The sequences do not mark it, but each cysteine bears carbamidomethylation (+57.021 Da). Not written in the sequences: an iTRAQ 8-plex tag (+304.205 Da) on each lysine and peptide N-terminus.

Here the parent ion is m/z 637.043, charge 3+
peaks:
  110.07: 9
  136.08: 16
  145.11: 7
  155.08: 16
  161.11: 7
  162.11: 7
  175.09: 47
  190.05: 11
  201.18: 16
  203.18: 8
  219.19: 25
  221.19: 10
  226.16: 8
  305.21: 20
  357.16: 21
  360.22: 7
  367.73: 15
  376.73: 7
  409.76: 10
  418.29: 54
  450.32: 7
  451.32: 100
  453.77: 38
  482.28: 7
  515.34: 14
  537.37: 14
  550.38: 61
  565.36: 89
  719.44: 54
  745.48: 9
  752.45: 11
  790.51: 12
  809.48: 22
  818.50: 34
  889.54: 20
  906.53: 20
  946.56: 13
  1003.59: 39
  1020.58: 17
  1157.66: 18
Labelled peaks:
- 451.32: y1 +K
- 550.38: y2 +V
- 752.45: y3 +W(ox)
- 376.73: y3 2+
- 809.48: y4 +G
- 906.53: y5 +P
- 453.77: y5 2+
- 482.28: y6 2+ +G
- 1020.58: y7 +G
- 418.29: b1 +L
- 565.36: b2 +F
- 719.44: b4 +PG
- 818.50: b5 +V
- 889.54: b6 +A
- 946.56: b7 +G
- 1003.59: b8 +G
- 1157.66: b10 +PG
- 537.37: a2
- 790.51: a5
- 155.08: int PG
- 357.16: int PGW(ox)
- 305.21: cleaved tag
Best hit: LFPGVAGGPGW(ox)VK
Match confidence: 90%
Modified residues: oxidation on W11 | Monoisotopic mass: 1908.1083 Da | Intensity explained: 75% | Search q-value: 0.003 | Taxon: Phaeodactylum tricornutum | Measured neutral mass: 1908.107 Da

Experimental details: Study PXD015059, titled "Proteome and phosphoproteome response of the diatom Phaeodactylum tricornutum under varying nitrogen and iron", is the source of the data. Sample organism: Phaeodactylum tricornutum. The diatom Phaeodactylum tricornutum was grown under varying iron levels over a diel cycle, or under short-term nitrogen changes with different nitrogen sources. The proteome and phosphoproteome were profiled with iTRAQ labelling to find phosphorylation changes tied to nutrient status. The sample was digested using trypsin. Mass spectrometer used: LTQ Orbitrap Velos.